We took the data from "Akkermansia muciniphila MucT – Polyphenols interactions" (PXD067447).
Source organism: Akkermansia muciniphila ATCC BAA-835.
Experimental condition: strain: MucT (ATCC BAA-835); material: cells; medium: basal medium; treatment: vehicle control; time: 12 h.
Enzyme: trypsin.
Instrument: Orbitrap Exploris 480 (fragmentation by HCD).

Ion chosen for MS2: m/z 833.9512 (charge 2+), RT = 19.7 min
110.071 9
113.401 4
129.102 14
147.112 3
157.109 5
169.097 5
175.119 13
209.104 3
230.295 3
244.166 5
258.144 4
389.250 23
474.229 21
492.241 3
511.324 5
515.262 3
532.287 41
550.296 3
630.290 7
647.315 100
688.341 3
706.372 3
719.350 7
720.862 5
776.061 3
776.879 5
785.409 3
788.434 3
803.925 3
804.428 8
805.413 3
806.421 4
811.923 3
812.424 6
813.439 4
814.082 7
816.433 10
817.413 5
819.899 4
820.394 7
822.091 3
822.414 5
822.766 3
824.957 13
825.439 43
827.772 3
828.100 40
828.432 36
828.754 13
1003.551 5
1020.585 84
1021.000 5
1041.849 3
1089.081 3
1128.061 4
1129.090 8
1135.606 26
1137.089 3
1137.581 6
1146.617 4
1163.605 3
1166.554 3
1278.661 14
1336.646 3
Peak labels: 157.109 y1-H2O, 175.119 y1, 389.250 y3, 515.262 b4-NH3, 532.287 b4, 630.290 b5-NH3, 647.315 b5, 825.439 precursor-NH3 2+, 1003.551 y8-NH3, 1020.585 y8, 1135.606 y9, 1163.605 b9, 1278.661 b10
Assignment: RLFDDPKKYDLTR [90%]
Modifications: none; Elemental formula: C75H119N21O22; Precursor error: +2.4 ppm; Cleavages seen: 5 of 12; Protein match: DNA-directed RNA polymerase subunit beta (rpoB, B2UQY2); Taxon: Akkermansia muciniphila; Neutral mass: 1665.888 Da